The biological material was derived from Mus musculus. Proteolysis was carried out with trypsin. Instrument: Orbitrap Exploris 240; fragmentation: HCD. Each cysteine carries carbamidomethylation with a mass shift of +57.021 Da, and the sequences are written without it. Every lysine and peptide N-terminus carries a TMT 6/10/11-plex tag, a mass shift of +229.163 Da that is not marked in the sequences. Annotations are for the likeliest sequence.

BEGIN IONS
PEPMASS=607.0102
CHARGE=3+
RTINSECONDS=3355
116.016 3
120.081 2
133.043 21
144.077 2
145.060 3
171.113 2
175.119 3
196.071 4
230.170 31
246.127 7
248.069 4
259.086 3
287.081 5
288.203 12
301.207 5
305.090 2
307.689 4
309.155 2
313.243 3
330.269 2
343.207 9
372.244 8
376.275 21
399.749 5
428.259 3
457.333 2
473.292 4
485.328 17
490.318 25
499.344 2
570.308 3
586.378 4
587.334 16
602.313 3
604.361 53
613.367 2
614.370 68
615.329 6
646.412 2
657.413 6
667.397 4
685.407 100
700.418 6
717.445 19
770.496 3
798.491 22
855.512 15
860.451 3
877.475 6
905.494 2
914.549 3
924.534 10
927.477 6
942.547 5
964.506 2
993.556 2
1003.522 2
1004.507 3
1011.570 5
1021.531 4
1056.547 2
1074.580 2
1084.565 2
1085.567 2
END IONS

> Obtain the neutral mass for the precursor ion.
Neutral mass: 1818.009 Da; formula: (m/z − 1.00728) × 3.

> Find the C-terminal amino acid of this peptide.
K (lysine).

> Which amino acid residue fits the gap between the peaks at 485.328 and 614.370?
Spacing 129.042 -> glutamate (E), residue mass 129.043.

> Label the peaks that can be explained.
376.28 = y1 +K; 490.32 = y2 +N; 604.36 = y3 +N; 717.45 = y4 +L; 877.48 = y5 +C; 964.51 = y6 +S; 1021.53 = y7 +G; 301.21 = b1 +A; 372.24 = b2 +A; 485.33 = b3 +L; 614.37 = b4 +E; 685.41 = b5 +A; 798.49 = b6 +L; 855.51 = b7 +G; 942.55 = b8 +S; 473.29 = y2-NH3; 587.33 = y3-NH3; 700.42 = y4-NH3; 860.45 = y5-NH3; 1003.52 = y7-H2O; 1004.51 = y7-NH3; 667.40 = b5-H2O; 924.53 = b8-H2O; 1084.57 = b9-H2O; 457.33 = a3; 586.38 = a4; 657.41 = a5; 770.50 = a6; 914.55 = a8; 145.06 = internal-GS; 171.11 = internal-LG; 248.07 = internal-SC; 287.08 = internal-GSC-H2O; 305.09 = internal-GSC; 133.04 = C(cam) immonium; 230.17 = tag ion; 1085.57 = b9-H2O+i

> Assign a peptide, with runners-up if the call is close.
AALEALGSCLNNK - 99%

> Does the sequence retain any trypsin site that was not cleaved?
No missed cleavages.

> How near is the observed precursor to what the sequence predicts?
The deviation from the calculated m/z of 607.0098 is +0.7 ppm.